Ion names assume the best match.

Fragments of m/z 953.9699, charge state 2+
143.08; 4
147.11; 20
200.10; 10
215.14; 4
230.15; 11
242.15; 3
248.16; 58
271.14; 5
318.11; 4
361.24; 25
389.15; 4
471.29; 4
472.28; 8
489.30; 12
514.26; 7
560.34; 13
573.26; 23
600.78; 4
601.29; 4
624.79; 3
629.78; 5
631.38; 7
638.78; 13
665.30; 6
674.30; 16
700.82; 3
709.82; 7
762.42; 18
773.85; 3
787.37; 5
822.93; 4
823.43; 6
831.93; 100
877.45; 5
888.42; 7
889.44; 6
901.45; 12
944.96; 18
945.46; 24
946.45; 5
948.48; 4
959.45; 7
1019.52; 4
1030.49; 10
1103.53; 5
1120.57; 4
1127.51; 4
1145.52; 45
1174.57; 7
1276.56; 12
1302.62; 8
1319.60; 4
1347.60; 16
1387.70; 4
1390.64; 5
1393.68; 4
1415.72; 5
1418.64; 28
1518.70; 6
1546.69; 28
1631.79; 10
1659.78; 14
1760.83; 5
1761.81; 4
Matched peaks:
143.08	int AA
147.11	y1
200.10	int AQ
215.14	int IT
230.15	y2-H2O
242.15	int QI
248.16	y2
271.14	int AAQ
318.11	int ADM
361.24	y3
389.15	int AADM
471.29	y4-H2O
472.28	y4-NH3
489.30	y4
514.26	b4
560.34	y5
573.26	b10^2
601.29	b5
629.78	b11-H2O^2
631.38	y6
638.78	b11^2
665.30	b12-H2O^2
674.30	b12^2
700.82	b13-H2O^2
709.82	b13^2
762.42	y7
773.85	b14^2
787.37	b6
822.93	y15-H2O^2
823.43	y15-NH3^2
831.93	y15^2
877.45	y8
888.42	b7
944.96	p-H2O^2
945.46	p-NH3^2
948.48	y9
959.45	b8
1019.52	y10
1030.49	b9
1103.53	y11-NH3
1120.57	y11
1127.51	b10-H2O
1145.52	b10
1276.56	b11
1319.60	a12
1347.60	b12
1390.64	a13
1393.68	y13
1418.64	b13
1518.70	a14
1546.69	b14
1631.79	a15
1659.78	b15
1760.83	b16
Rank 1: EDLRSWTAADMAAQITK (0.99)
Modifications: none | Chemical formula: C81H131N23O28S | Mass error: -0.1 ppm | Cleavages seen: 14 of 16 | Observed mass: 1905.925 Da

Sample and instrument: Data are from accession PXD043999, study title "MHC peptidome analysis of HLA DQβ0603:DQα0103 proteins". The analysed material came from Homo sapiens. Sample details: material: EBV-transformed B cell line, HLA-DQ peptidome. Take into account that no protease digestion was applied to these peptides. Fragmentation by HCD; spectra measured on Q Exactive.